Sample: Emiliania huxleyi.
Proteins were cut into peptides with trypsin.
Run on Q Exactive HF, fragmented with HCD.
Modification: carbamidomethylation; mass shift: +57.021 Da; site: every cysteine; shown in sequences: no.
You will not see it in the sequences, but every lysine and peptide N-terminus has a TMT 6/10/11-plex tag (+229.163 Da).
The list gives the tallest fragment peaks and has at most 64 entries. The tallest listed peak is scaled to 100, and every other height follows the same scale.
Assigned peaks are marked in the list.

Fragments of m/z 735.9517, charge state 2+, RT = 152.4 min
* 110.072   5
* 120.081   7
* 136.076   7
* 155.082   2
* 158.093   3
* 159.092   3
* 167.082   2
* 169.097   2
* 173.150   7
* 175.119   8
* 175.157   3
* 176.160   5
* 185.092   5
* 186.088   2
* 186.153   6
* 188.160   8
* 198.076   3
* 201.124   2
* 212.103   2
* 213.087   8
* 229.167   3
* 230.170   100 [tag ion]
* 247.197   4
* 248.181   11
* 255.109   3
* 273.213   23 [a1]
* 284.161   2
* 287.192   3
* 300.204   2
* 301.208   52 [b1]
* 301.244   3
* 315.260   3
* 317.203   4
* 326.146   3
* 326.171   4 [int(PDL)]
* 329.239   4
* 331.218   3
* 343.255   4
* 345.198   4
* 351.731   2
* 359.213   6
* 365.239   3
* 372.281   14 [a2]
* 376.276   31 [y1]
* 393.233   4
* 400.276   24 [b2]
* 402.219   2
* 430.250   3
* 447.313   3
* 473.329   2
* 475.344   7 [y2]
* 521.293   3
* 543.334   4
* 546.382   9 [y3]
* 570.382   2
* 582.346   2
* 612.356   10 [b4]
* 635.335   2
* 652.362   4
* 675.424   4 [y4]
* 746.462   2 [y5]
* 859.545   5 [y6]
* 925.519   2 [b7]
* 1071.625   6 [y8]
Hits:
1. AVPDLAEAVK | 0.99
PTMs: only the fixed ones
Chemical formula: C61[13C]8H117N13[15N]2O19
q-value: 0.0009
Residues whose order the peaks leave open: P3-D4